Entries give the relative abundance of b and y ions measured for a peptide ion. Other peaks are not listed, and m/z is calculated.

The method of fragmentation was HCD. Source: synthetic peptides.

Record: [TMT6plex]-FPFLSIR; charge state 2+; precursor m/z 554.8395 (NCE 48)
picco 821.48: 7 b5 | picco 734.44: 15 b4 | picco 732.44: 34 y6 | picco 635.39: 6 y5 | picco 621.36: 45 b3 | picco 488.32: 9 y4 |
picco 474.29: 12 b2 | picco 377.24: 100 b1 | picco 375.24: 10 y3 | picco 288.20: 11 y2 | picco 175.12: 90 y1

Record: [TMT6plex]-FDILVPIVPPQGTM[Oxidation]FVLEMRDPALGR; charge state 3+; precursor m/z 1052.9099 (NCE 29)
picco 1491.81: 2 b25^2 | picco 1390.75: 3 y25^2 | picco 1333.23: 9 y24^2 | picco 1322.71: 29 b21^2 | picco 1276.69: 8 y23^2 | picco 1220.15: 11 y22^2 |
picco 1170.61: 64 y21^2 | picco 1126.71: 20 b8 | picco 1122.09: 2 y20^2 | picco 1027.64: 9 b7 | picco 1016.01: 14 y18^2 | picco 817.50: 94 b5 |
picco 718.43: 45 b4 | picco 605.35: 18 b3 | picco 513.31: 100 y5 | picco 492.27: 33 b2 | picco 377.24: 5 b1 | picco 175.12: 5 y1

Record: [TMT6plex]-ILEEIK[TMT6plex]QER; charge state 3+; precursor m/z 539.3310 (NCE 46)
picco 1273.73: 11 y8 | picco 1160.65: 7 y7 | picco 1031.60: 7 y6 | picco 902.56: 7 y5 | picco 827.51: 15 b5 | picco 789.48: 7 y4 |
picco 714.42: 79 b4 | picco 656.92: 4 b7^2 | picco 637.37: 21 y8^2 | picco 592.89: 18 b6^2 | picco 585.38: 73 b3 | picco 580.83: 4 y7^2 |
picco 516.31: 10 y6^2 | picco 456.34: 50 b2 | picco 451.78: 12 y5^2 | picco 432.22: 14 y3 | picco 343.25: 73 b1 | picco 304.16: 8 y2 |
picco 175.12: 100 y1

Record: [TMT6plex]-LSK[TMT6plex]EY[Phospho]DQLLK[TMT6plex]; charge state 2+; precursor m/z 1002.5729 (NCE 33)
picco 1661.89: 7 y9 | picco 1628.87: 21 b9 | picco 1515.79: 15 b8 | picco 1402.70: 7 b7 | picco 1274.64: 52 b6 | picco 1217.60: 6 y7 |
picco 1088.56: 8 y6 | picco 916.59: 9 b4 | picco 831.45: 29 y9^2 | picco 814.94: 17 b9^2 | picco 787.93: 5 y8^2 | picco 787.54: 14 b3 |
picco 758.40: 15 b8^2 | picco 730.50: 71 y4 | picco 701.85: 7 b7^2 | picco 637.83: 7 b6^2 | picco 602.44: 14 y3 | picco 489.36: 32 y2 |
picco 430.29: 6 b2 | picco 376.28: 100 y1 | picco 343.25: 19 b1

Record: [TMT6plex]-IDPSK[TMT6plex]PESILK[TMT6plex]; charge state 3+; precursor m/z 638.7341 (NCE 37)
picco 999.62: 1 b5 | picco 915.57: 33 y6 | picco 818.52: 3 y5 | picco 786.47: 11 y10^2 | picco 769.96: 4 b10^2 | picco 728.96: 100 y9^2 |
picco 713.42: 7 b9^2 | picco 689.48: 13 y4 | picco 680.43: 3 y8^2 | picco 656.88: 8 b8^2 | picco 642.37: 3 b4 | picco 636.92: 6 y7^2 |
picco 613.36: 12 b7^2 | picco 602.44: 6 y3 | picco 548.84: 1 b6^2 | picco 500.32: 19 b5^2 | picco 489.36: 14 y2 | picco 458.28: 82 b2 |
picco 376.28: 17 y1 | picco 343.25: 14 b1